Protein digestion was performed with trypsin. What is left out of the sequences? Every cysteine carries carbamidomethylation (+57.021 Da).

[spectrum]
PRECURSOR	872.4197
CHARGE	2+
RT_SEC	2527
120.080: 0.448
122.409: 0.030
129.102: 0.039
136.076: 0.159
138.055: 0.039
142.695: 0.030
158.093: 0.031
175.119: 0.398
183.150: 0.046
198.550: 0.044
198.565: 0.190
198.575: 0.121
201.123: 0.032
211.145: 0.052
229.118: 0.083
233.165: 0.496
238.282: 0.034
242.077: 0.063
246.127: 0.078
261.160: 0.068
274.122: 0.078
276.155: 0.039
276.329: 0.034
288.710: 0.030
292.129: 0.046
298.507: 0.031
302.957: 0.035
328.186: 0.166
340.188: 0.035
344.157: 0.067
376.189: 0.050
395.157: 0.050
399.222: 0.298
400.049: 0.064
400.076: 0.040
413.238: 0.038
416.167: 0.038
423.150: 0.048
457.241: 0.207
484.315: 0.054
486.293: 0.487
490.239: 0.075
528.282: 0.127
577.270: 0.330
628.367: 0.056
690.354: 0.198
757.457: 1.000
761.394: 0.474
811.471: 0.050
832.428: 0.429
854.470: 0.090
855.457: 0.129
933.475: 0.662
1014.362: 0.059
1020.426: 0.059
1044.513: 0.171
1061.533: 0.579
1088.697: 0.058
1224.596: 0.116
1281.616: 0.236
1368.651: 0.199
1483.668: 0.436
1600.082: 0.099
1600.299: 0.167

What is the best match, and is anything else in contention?
- FIDSGYQTAALSNNSR (99%)

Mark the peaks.
- 933.475: y9
- 1061.533: y10
- 233.165: a2
- 761.394: y7
- 120.080: imm F
- 1483.668: y14
- 832.428: y8
- 175.119: y1
- 577.270: y5
- 1281.616: y12
- 1368.651: b13
- 690.354: y6
- 1044.513: y10-NH3
- 136.076: imm Y
- 1224.596: y11
- 229.118: internal ID
- 490.239: y4
- 261.160: b2
- 376.189: b3
- 423.150: internal DSGY
- 292.129: internal YQ
- 201.123: internal LS
- 158.093: y1-NH3

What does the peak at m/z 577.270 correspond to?
m/z 577.270 is due to y5, that is, the last 5 residues (SNNSR), charge 1+.

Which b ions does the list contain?
b2, b3 and b13.